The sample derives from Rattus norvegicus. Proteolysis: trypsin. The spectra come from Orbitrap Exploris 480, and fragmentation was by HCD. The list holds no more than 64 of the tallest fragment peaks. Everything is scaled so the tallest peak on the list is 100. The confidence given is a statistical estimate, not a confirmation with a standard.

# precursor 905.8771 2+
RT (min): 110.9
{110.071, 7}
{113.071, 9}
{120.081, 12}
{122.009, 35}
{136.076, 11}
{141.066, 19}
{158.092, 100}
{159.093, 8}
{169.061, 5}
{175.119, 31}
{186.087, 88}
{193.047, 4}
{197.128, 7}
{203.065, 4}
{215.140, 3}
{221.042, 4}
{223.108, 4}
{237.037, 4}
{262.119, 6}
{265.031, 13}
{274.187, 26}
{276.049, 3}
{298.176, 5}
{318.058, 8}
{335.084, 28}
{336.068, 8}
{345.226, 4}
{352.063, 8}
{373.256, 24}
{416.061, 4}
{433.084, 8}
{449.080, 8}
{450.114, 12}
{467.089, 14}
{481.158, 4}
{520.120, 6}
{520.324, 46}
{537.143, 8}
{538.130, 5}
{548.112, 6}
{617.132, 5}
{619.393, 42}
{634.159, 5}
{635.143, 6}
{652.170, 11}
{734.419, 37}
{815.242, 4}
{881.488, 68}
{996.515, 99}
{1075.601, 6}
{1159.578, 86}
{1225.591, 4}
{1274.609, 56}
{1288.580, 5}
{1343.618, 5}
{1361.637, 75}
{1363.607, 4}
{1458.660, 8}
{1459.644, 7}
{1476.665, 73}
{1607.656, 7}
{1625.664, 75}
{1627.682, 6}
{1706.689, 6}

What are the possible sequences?
1. NAC(+45.99)DSDYDFDVFVVR | almost certain

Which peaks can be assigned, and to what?
* 175.119 = y1
* 274.187 = y2
* 373.256 = y3
* 520.324 = y4
* 619.393 = y5
* 734.419 = y6
* 881.488 = y7
* 996.515 = y8
* 1159.578 = y9
* 1274.609 = y10
* 1361.637 = y11
* 1476.665 = y12
* 1625.664 = y13
* 186.087 = b2
* 335.084 = b3
* 450.114 = b4
* 537.143 = b5
* 652.170 = b6
* 1343.618 = y11-H2O
* 1458.660 = y12-H2O
* 1459.644 = y12-NH3
* 1607.656 = y13-H2O
* 169.061 = b2-NH3
* 318.058 = b3-NH3
* 433.084 = b4-NH3
* 520.120 = b5-NH3
* 634.159 = b6-H2O
* 635.143 = b6-NH3
* 158.092 = a2
* 193.047 = AC(+45.99)-CO internal
* 203.065 = DS internal
* 221.042 = AC(+45.99) internal
* 237.037 = C(+45.99)D-CO internal
* 265.031 = C(+45.99)D internal
* 336.068 = AC(+45.99)D internal
* 352.063 = C(+45.99)DS internal
* 467.089 = C(+45.99)DSD internal
* 481.158 = DSDY internal
* 120.081 = F immonium
* 136.076 = Y immonium

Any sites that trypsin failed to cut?
Zero.